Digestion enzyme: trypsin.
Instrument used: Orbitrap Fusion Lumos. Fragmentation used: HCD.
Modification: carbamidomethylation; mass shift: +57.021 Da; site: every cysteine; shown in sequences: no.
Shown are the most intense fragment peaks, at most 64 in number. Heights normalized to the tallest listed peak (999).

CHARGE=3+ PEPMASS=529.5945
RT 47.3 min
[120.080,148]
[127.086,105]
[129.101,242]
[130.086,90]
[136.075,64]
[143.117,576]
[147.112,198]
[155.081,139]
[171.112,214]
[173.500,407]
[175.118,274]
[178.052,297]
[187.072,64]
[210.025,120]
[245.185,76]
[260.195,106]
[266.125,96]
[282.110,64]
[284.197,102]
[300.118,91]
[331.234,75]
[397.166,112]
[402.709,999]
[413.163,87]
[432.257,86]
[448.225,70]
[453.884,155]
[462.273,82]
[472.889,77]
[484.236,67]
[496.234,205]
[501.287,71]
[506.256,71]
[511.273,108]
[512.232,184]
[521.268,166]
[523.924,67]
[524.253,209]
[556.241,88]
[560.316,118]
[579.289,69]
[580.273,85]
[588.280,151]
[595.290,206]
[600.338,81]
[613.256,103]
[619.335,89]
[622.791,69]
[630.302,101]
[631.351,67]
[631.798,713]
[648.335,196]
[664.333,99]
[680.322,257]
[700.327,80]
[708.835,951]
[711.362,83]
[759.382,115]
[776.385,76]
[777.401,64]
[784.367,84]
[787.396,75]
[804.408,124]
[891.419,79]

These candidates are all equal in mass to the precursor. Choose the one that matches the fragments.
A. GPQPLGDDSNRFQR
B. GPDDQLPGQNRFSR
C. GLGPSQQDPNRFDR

(C)
The number of matched b and y ions is 2 for A, 2 for B and 9 for C.

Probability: 0.99
Ions assigned:
y1 +R	175.118
y6	804.408
y6++	402.709
y8++ +QD	524.253
y9++ +Q	588.280
y10++ +S	631.798
y11++ +P	680.322
y11+++	453.884
y12++ +G	708.835
y12+++	472.889
b2 +GL	171.112
y6-NH3	787.396
y10-H2O++	622.791
y12-NH3++	700.327
a2	143.117
precursor-NH3+++	523.924
int(GP-CO)	127.086
int(GP)	155.081
int(PNRFD)	630.302
imm F	120.080